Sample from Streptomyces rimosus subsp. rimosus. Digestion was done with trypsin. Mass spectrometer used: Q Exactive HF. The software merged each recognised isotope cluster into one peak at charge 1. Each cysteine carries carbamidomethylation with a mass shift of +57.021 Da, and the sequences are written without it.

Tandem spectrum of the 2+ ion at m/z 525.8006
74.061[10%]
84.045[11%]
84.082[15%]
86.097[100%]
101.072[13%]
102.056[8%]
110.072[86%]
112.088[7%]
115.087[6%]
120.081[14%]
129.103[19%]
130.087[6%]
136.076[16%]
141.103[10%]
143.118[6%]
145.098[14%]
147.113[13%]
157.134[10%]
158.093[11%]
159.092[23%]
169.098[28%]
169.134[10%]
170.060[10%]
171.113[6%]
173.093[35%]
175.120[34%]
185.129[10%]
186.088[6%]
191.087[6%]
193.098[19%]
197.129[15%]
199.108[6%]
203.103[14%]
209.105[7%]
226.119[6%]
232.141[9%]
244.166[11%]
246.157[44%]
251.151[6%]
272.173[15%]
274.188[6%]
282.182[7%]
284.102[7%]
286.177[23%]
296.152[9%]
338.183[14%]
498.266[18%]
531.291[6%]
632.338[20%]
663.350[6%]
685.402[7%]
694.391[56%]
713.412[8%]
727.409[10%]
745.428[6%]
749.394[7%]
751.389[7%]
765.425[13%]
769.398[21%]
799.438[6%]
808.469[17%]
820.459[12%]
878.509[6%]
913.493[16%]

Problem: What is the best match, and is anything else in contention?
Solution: TALAPVPEPR
Posterior probability: 0.99

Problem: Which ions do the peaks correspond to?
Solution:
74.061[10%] [a1]
84.045[11%] [immonium E-H2O]
84.082[15%] [?]
86.097[100%] [immonium L/I]
101.072[13%] [?]
102.056[8%] [immonium E]
110.072[86%] [?]
112.088[7%] [immonium R-NH3]
115.087[6%] [?]
120.081[14%] [?]
129.103[19%] [?]
130.087[6%] [?]
136.076[16%] [?]
141.103[10%] [?]
143.118[6%] [?]
145.098[14%] [a2]
147.113[13%] [?]
157.134[10%] [?]
158.093[11%] [y1-NH3]
159.092[23%] [?]
169.098[28%] [?]
169.134[10%] [?]
170.060[10%] [?]
171.113[6%] [?]
173.093[35%] [b2]
175.120[34%] [y1]
185.129[10%] [?]
186.088[6%] [?]
191.087[6%] [?]
193.098[19%] [?]
197.129[15%] [?]
199.108[6%] [?]
203.103[14%] [?]
209.105[7%] [?]
226.119[6%] [?]
232.141[9%] [?]
244.166[11%] [?]
246.157[44%] [?]
251.151[6%] [?]
272.173[15%] [y2]
274.188[6%] [?]
282.182[7%] [int. LAP]
284.102[7%] [?]
286.177[23%] [b3]
296.152[9%] [?]
338.183[14%] [?]
498.266[18%] [y4]
531.291[6%] [?]
632.338[20%] [?]
663.350[6%] [?]
685.402[7%] [?]
694.391[56%] [y6]
713.412[8%] [?]
727.409[10%] [?]
745.428[6%] [?]
749.394[7%] [?]
751.389[7%] [?]
765.425[13%] [y7]
769.398[21%] [?]
799.438[6%] [?]
808.469[17%] [?]
820.459[12%] [?]
878.509[6%] [y8]
913.493[16%] [?]

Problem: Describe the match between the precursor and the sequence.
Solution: The deviation from the calculated m/z of 525.8007 is -0.3 ppm.

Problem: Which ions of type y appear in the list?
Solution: y1, y2, y4, y6, y7 and y8.

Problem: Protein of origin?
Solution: 2-acyl-glycerophospho-ethanolamine acyltransferase (SRIMR7_21435, A0ABY3Z4M8), residues 29 to 38.